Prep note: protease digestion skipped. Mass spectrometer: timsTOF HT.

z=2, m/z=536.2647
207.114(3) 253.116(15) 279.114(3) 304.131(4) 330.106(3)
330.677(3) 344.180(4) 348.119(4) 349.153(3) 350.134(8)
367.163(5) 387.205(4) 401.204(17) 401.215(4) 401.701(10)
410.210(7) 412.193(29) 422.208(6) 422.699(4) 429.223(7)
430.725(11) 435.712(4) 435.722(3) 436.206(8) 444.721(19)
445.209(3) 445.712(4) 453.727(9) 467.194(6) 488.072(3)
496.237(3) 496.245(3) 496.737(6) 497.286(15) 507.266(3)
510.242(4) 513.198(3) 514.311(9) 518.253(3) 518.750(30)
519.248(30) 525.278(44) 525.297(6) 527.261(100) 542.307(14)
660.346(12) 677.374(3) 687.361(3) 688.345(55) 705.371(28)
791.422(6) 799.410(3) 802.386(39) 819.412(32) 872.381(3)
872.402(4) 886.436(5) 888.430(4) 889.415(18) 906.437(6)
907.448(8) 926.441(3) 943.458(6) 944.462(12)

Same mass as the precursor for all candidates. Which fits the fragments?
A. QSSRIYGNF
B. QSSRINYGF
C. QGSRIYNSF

(C)
b and y ions matched: 3 for A, 3 for B and 12 for C.

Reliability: secure
Fragment matches: 253.116 y2 +SF, 367.163 y3 +N, 799.410 y6 +RIY, 886.436 y7 +S, 943.458 y8 +G, 429.223 b4, 542.307 b5 +I, 705.371 b6 +Y, 819.412 b7 +N, 410.210 b7(2+), 906.437 b8 +S, 453.727 b8(2+), 349.153 y3-18, 350.134 y3-17, 513.198 y4-17, 926.441 y8-17, 412.193 b4-17, 525.278 b5-17, 687.361 b6-18, 688.345 b6-17, 344.180 b6-18(2+), 802.386 b7-17, 401.204 b7-18(2+), 401.701 b7-17(2+), 888.430 b8-18, 889.415 b8-17, 444.721 b8-18(2+), 445.209 b8-17(2+), 514.311 a5, 677.374 a6, 791.422 a7, 527.261 prec-18(2+)